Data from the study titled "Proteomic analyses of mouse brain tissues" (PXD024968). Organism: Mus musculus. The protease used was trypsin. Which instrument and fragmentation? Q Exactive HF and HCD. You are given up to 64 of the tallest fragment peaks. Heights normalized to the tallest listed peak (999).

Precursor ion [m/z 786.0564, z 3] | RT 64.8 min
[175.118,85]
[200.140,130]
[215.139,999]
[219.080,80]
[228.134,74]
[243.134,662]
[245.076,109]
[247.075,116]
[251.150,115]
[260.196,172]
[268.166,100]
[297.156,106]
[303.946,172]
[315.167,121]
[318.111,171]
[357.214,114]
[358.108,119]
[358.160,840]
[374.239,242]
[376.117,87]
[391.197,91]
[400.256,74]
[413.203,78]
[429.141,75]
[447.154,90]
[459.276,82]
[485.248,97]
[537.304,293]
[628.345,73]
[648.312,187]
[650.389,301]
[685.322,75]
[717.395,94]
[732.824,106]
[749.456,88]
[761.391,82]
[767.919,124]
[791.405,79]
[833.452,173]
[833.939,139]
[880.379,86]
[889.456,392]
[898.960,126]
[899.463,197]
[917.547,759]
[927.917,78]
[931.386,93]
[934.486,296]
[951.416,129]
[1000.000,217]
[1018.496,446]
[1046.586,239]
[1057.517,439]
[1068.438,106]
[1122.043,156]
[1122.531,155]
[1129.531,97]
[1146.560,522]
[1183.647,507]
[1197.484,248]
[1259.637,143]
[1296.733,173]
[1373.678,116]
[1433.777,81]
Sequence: IEDMAMMTHLHEPAVLYNLK
Certainty: 99%
PTMs: none; Backbone bonds with an ion: 17 of 19; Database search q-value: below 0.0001; Measured neutral mass: 2355.147 Da
Matched peaks: 215.139 [a2] | 358.160 [b3] | 917.547 [y8] | 243.134 [b2] | 1183.647 [y10] | 1057.517 [y18++] | 650.389 [y5] | 934.486 [y16++] | 537.304 [y4] | 374.239 [y3] | 1046.586 [y9] | 1000.000 [y17++] | 899.463 [y15++ isotope] | 1296.733 [y11] | 833.452 [y14++] | 260.196 [y2] | 318.111 [internal DMA] | 1122.043 [y19++] | 200.140 [internal NL-CO] | 898.960 [y15++] | 767.919 [y13++] | 358.108 [internal EDM-H2O] | 247.075 [internal DM] | 251.150 [internal HL] | 357.214 [y3-NH3] | 245.076 [internal ED] | 268.166 [internal PAV] | 717.395 [y12++] | 391.197 [internal LYN] | 447.154 [internal EDMA] | 749.456 [y6] | 376.117 [internal EDM] | 459.276 [y8++] | 1433.777 [y12] | 219.080 [internal DM-CO] | 228.134 [internal NL]